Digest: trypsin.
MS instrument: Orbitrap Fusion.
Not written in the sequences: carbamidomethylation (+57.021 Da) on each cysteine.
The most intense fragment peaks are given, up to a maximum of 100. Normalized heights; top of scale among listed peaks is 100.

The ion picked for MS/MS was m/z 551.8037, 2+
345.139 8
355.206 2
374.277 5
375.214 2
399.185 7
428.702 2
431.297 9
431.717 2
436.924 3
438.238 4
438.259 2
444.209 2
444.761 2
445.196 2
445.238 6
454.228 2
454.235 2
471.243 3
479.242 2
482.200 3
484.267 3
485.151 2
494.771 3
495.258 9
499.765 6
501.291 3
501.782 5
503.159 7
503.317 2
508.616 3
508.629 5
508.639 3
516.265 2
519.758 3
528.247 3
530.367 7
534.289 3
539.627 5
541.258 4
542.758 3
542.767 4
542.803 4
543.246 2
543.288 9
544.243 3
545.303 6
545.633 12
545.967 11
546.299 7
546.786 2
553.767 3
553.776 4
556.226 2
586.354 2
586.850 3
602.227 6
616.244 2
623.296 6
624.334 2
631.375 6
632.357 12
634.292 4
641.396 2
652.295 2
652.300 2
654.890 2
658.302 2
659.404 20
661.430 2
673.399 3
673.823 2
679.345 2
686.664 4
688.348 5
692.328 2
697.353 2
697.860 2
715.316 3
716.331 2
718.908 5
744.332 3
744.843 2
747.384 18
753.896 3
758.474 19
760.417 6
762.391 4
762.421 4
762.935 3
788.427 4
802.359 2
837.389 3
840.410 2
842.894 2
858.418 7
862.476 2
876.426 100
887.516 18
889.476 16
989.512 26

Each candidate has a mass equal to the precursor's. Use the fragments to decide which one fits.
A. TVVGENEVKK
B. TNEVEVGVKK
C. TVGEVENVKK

Which one? B, TNEVEVGVKK.

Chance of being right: 90%
Peak labels:
m/z 374.277: y3
m/z 431.297: y4
m/z 530.367: y5
m/z 659.404: y6
m/z 758.474: y7
m/z 887.516: y8
m/z 501.291: y9(2+)
m/z 345.139: b3
m/z 444.209: b4
m/z 641.396: y6-18
m/z 556.226: b5-17
m/z 542.803: p-18(2+)
m/z 543.288: p-17(2+)
Probable co-eluting peptide: IIEDEEVKK, charge 2, m/z 551.80; its peaks: b4 471.243, y4 503.317, y5 632.357, y6 747.384, y7 876.426, y8 989.512